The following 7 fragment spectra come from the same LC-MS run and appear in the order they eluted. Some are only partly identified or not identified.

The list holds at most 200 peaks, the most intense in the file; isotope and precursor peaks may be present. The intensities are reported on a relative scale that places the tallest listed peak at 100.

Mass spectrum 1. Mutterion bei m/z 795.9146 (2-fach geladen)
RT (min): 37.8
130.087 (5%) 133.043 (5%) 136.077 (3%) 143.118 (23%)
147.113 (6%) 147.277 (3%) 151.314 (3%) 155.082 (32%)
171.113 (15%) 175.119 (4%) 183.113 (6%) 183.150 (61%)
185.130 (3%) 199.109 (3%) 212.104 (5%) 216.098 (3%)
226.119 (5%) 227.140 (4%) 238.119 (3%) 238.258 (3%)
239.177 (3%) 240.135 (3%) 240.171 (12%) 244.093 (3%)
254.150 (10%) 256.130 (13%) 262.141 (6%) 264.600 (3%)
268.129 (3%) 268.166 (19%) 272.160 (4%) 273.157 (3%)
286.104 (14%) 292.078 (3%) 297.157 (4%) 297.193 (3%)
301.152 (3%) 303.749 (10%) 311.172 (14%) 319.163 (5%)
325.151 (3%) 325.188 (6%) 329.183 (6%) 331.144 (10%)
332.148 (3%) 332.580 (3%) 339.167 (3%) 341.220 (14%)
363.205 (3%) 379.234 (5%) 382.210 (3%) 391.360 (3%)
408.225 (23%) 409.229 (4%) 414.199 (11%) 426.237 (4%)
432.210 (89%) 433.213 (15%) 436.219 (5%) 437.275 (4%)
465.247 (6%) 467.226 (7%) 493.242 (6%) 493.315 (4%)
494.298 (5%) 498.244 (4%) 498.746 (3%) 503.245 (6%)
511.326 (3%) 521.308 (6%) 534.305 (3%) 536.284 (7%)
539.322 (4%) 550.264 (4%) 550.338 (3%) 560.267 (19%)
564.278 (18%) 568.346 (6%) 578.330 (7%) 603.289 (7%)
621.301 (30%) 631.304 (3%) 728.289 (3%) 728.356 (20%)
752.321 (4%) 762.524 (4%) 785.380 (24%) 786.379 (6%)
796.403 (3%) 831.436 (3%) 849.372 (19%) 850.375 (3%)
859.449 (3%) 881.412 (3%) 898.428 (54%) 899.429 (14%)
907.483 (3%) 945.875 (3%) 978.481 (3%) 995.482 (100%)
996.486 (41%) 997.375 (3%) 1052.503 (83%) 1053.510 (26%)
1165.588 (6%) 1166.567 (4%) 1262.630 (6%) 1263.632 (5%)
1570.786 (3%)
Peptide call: none found

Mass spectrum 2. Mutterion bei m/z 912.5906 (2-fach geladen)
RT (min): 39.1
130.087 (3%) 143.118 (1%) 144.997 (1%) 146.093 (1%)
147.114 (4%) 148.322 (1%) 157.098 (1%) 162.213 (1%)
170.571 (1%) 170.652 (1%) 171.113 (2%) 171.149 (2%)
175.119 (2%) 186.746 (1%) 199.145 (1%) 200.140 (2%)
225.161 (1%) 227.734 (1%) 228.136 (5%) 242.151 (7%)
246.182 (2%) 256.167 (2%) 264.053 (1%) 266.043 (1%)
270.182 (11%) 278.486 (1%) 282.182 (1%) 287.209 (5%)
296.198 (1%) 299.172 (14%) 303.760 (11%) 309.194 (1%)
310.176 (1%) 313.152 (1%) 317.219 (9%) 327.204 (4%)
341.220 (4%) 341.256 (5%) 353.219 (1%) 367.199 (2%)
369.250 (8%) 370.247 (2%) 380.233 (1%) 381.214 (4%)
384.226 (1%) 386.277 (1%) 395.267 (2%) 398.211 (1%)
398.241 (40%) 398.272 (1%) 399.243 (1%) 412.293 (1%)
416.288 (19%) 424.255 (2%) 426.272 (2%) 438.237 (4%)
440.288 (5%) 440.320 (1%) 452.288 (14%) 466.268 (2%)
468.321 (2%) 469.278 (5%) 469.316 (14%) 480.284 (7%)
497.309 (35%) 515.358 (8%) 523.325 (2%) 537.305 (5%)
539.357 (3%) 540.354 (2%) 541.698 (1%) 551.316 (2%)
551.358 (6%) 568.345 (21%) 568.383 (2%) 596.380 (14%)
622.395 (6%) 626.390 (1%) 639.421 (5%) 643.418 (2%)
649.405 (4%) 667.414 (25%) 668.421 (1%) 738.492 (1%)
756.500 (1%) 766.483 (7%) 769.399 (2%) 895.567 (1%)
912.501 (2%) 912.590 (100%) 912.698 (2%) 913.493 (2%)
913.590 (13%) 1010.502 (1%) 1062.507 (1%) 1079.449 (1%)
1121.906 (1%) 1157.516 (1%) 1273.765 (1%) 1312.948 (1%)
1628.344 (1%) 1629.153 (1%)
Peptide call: unidentified

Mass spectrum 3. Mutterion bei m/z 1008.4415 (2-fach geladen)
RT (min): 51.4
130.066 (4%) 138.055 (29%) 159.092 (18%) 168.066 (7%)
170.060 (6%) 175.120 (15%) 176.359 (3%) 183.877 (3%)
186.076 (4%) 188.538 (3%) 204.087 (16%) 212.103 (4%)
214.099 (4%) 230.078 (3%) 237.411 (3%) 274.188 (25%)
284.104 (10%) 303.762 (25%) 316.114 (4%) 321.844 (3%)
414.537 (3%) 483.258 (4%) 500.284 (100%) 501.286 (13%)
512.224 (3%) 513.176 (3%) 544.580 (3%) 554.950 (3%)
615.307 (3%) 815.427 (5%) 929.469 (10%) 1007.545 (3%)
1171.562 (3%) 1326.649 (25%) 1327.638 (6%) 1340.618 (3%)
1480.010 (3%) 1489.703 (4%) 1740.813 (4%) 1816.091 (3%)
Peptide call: WNDNC[+57.0215]PNWNTVDPEVR
Conf.: 0.90
Fragment ions: 159.09 imm(W), 175.12 y1+, 212.10 PN internal, 230.08 ND internal, 274.19 y2+, 284.10 b2-NH3+, 483.26 y4-NH3+, 500.28 y4+, 501.29 y4+ 13C, 512.22 PNWN internal, 513.18 b4-NH3+, 615.31 y5+, 815.43 y7+, 929.47 y8+, 1326.65 y11+

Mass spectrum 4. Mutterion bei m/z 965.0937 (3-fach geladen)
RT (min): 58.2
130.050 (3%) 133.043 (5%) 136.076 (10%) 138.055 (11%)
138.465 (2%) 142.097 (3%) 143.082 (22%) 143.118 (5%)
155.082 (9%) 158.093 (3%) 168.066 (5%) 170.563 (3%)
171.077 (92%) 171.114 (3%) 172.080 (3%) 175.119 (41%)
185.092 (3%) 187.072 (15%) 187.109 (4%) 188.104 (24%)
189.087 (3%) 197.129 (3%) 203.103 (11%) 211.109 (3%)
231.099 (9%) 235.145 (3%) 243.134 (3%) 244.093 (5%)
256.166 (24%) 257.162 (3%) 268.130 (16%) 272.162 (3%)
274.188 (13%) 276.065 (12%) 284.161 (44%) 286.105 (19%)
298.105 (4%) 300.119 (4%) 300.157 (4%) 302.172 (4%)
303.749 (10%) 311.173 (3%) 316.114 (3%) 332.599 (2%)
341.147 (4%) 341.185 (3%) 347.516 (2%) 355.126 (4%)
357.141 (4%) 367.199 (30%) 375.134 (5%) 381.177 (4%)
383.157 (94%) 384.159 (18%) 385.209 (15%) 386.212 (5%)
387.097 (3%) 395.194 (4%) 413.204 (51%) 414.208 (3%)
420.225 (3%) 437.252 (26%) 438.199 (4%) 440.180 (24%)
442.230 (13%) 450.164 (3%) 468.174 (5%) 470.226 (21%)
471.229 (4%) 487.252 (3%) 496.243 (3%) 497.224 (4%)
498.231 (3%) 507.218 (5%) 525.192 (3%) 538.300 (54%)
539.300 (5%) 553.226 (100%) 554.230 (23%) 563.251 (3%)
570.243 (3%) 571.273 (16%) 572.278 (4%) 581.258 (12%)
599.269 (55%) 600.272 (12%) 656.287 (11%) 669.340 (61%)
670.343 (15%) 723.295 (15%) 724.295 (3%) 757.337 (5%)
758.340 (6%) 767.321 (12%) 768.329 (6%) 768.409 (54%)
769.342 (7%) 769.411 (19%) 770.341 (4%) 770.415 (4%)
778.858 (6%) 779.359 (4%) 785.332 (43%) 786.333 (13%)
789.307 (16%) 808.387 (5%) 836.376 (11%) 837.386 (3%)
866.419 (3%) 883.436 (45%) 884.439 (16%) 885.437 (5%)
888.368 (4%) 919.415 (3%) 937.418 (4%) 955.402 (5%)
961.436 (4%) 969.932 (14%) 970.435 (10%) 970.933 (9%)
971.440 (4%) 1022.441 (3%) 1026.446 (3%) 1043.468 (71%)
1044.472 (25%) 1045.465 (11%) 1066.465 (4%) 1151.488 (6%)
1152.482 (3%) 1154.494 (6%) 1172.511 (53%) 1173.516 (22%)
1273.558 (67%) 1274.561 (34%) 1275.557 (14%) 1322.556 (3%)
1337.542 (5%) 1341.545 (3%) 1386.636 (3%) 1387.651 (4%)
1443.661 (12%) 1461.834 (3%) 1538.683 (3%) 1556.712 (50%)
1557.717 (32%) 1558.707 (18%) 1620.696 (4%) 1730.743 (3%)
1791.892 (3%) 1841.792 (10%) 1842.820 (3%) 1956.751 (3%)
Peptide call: none found

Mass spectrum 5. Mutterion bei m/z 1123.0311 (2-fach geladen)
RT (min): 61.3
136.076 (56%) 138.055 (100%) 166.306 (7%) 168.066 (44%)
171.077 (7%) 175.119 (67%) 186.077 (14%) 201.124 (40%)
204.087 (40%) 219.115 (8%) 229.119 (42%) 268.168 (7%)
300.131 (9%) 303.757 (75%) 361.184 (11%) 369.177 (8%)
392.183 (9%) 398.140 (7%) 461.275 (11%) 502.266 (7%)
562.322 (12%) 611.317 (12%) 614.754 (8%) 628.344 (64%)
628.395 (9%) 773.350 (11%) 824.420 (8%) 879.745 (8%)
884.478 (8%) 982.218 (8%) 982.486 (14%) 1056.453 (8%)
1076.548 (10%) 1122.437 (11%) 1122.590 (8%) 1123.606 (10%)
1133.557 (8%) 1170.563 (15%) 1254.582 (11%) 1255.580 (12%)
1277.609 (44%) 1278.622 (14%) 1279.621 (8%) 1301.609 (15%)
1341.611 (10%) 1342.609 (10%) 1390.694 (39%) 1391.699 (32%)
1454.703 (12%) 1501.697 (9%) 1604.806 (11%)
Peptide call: DLNSQADSLMTSSAFDTSQVK
Conf.: 0.90
Fragment ions: 201.12 a2+, 229.12 b2+, 461.28 y4+, 562.32 y5+, 824.42 y7+, 982.49 y9+, 1170.56 y11+, 1301.61 y12+

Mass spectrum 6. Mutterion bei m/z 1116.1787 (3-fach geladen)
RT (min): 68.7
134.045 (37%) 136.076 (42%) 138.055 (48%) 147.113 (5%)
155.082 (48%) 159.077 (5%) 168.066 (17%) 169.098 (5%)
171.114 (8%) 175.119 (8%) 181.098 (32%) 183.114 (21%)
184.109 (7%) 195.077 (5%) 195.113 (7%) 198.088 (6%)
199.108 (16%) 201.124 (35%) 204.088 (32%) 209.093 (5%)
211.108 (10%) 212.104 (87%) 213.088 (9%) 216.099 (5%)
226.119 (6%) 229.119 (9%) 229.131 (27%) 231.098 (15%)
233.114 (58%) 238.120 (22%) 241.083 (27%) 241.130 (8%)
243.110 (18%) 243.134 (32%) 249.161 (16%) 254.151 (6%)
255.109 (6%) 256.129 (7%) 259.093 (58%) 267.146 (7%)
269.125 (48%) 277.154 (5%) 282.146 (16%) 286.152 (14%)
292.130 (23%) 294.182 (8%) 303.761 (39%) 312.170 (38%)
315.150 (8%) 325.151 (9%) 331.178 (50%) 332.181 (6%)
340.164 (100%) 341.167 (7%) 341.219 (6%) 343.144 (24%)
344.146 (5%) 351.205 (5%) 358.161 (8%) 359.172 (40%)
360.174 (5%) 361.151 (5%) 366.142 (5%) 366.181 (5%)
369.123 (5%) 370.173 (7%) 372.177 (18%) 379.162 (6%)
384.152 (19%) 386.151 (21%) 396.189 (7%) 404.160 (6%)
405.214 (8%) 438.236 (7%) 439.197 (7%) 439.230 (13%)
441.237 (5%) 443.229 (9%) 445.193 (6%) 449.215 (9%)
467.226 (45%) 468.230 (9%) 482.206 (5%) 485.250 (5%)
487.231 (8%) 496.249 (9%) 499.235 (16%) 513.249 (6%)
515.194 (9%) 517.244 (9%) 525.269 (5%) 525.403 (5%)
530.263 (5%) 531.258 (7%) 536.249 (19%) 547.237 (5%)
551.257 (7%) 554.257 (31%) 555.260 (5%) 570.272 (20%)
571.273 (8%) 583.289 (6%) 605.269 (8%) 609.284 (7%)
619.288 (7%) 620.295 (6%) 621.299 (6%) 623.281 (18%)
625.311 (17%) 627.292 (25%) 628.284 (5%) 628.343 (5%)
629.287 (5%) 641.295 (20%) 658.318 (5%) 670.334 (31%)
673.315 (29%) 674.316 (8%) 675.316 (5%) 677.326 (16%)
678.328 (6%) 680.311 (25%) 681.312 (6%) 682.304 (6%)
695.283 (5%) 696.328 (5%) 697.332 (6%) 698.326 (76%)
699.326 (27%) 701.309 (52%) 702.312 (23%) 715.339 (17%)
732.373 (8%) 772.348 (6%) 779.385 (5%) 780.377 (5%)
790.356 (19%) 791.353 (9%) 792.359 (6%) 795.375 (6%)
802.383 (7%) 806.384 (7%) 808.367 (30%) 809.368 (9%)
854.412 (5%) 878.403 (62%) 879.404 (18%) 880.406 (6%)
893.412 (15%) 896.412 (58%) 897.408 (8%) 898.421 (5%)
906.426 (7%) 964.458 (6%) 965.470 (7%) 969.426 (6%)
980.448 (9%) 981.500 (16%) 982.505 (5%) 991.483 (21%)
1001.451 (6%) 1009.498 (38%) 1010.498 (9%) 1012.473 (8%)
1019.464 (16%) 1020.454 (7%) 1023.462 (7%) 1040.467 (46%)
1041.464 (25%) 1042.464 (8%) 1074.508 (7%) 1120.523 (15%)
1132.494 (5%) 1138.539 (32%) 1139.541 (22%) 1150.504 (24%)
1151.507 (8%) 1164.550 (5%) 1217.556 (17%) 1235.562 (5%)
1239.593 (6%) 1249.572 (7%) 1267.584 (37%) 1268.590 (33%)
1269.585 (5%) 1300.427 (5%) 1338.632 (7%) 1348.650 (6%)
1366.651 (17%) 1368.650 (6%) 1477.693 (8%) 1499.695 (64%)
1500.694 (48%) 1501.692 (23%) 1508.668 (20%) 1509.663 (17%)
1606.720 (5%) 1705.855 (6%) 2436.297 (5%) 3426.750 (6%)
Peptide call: LYQSAGGMPGGMPGGFPGGGAPPSGGASSGPTIEEVD
Conf.: 0.90
Fragment ions: 134.05 y1+, 136.08 imm(Y), 233.11 y2+, 249.16 a2+, 277.15 b2+, 344.15 y3-H2O+, 405.21 b3+, 677.33 b7+, 678.33 b7+ 13C, 780.38 a8+, 790.36 b8-H2O+, 791.35 b8-H2O+ 13C, 792.36 b8-H2O+ 13C2, 802.38 y7+, 808.37 b8+, 809.37 b8+ 13C, 1001.45 b11-H2O+, 1019.46 b11+, 1132.49 b12-H2O+, 1150.50 b12+, 1151.51 b12+ 13C, 1499.70 y16+, 1500.69 y16+ 13C, 1501.69 y16+ 13C2, 1508.67 b16+, 1509.66 b16+ 13C

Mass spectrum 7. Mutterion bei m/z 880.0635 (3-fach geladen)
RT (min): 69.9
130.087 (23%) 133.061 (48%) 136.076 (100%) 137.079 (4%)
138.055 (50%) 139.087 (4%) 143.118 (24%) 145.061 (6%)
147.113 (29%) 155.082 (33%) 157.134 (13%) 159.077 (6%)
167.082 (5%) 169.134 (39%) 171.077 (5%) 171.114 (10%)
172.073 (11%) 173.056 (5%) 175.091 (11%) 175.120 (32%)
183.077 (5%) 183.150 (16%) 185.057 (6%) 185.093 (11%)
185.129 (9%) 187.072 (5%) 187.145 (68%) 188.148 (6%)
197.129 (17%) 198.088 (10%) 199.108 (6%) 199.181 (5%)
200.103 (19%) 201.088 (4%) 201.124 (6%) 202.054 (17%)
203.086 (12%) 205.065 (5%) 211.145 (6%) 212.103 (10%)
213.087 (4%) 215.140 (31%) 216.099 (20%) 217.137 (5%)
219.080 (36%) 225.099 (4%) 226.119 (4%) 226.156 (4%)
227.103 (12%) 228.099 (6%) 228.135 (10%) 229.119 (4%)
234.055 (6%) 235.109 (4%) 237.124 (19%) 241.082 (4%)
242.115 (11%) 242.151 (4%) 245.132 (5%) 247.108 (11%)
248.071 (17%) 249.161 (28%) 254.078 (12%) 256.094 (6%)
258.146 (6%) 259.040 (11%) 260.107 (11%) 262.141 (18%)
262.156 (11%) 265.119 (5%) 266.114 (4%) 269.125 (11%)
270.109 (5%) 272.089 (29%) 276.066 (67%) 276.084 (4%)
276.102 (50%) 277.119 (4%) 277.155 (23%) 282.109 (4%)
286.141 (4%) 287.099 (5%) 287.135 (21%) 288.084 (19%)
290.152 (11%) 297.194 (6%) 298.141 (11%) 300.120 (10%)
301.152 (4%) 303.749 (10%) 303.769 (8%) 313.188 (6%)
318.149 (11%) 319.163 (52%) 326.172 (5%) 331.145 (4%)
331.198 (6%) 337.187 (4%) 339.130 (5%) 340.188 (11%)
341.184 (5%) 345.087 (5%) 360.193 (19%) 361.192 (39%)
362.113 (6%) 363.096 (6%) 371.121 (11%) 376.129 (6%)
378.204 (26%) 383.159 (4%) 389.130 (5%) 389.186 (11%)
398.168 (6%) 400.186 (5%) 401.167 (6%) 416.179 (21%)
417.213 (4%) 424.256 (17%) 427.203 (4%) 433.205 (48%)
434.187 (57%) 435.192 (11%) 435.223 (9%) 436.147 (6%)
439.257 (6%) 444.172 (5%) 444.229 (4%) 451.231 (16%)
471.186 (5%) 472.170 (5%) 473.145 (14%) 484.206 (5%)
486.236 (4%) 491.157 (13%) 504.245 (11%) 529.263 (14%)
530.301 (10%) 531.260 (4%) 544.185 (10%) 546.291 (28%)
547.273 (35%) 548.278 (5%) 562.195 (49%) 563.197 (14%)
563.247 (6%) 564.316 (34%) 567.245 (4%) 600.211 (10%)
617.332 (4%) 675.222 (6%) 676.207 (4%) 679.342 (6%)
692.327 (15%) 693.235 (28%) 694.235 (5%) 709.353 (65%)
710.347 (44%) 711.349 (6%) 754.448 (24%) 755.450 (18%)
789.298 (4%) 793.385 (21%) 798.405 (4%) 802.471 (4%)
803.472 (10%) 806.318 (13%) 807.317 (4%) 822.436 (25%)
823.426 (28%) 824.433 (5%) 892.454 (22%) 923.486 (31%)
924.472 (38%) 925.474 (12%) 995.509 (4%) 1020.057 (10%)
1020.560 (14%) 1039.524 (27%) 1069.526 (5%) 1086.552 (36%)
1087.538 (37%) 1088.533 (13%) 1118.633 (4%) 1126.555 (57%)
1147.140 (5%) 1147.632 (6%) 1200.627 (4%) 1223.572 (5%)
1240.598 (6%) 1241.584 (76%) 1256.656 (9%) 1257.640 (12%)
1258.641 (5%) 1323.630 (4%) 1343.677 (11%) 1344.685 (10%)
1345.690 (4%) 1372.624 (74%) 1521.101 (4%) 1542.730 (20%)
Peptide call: no reliable match

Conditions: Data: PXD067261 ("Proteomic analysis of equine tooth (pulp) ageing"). Derived from Equus caballus. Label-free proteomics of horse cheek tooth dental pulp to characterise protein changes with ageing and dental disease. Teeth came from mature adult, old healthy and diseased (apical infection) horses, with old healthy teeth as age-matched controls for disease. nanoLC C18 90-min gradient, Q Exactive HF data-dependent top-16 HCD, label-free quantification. The sample: material: dental pulp of cheek tooth; extract: guanidine hydrochloride extract. Enzymatic digestion was performed using trypsin. The measurements were made on Q Exactive HF.